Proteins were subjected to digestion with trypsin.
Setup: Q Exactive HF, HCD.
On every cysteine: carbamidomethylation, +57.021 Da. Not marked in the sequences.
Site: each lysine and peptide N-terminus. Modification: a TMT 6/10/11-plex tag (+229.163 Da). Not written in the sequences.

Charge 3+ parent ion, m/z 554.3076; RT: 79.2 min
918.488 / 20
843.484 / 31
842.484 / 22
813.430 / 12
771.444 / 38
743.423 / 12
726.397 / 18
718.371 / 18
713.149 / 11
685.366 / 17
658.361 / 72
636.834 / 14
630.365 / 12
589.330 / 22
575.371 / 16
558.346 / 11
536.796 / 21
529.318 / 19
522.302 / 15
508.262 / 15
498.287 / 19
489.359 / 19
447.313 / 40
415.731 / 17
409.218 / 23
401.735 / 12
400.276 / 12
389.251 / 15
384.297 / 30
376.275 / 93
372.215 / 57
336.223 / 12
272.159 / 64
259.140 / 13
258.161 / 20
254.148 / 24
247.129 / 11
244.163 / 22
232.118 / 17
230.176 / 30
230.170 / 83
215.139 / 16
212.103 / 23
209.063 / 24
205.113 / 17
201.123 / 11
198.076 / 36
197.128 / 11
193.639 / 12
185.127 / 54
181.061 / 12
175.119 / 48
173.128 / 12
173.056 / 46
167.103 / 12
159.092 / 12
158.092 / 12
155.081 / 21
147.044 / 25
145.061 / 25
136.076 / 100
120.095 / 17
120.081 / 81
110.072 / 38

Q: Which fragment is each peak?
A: 175.119 [y1], 389.251 [y3], 589.330 [y5], 718.371 [y6], 918.488 [y8], 193.639 [b1(2+)], 258.161 [b2(2+)], 743.423 [b4], 372.215 [b4(2+)], 415.731 [b5(2+)], 536.796 [b7(2+)], 636.834 [b9(2+)], 158.092 [y1-NH3], 259.140 [y2-NH3], 498.287 [b2-NH3], 726.397 [b4-NH3], 813.430 [b5-NH3], 230.170 [whole tag]

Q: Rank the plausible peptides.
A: RELDSIEAELTR - 99%

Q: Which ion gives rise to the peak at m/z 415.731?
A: The ion at m/z 415.731 is b5(2+), corresponding to the first 5 residues (RELDS), charge 2+.

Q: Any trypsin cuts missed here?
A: 1 missed: after R1.

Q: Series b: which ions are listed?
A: b1, b2, b4, b5, b7 and b9.